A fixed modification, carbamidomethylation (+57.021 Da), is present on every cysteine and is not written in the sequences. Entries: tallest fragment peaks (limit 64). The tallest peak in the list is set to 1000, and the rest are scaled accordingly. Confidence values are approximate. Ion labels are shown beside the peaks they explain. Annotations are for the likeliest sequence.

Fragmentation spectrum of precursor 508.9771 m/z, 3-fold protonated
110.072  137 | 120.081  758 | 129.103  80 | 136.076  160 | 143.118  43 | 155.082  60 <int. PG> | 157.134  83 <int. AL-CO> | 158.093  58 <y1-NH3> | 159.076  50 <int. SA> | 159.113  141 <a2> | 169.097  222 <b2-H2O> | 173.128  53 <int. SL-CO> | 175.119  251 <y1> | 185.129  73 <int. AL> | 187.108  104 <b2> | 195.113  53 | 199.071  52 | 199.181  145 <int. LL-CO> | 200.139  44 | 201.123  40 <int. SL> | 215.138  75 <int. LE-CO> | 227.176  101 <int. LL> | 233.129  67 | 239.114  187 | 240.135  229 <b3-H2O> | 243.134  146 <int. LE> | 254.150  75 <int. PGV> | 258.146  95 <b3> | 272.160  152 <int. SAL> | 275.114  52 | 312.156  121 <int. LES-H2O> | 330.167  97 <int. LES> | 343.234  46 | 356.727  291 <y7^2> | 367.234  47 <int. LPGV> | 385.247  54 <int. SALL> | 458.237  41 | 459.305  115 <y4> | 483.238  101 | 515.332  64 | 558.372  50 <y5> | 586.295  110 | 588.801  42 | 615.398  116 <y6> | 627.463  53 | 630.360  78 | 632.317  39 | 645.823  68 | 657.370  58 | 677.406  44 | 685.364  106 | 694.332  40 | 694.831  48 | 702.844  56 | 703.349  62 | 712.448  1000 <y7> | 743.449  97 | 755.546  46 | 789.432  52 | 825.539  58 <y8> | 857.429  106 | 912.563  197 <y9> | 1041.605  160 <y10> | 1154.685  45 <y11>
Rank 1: VSALLESLPGVGKVR [0.99]
PTMs: none
Molecular formula: C68H121N19O20
Precursor mass error: +3.9 ppm
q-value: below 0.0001
Species: Streptomyces peucetius
Precursor neutral mass: 1523.909 Da

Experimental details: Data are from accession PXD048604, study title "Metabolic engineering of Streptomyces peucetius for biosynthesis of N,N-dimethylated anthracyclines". The origin of the sample is Streptomyces peucetius subsp. caesius. Digest: trypsin. Tandem mass spectra were obtained on Q Exactive HF by means of HCD fragmentation.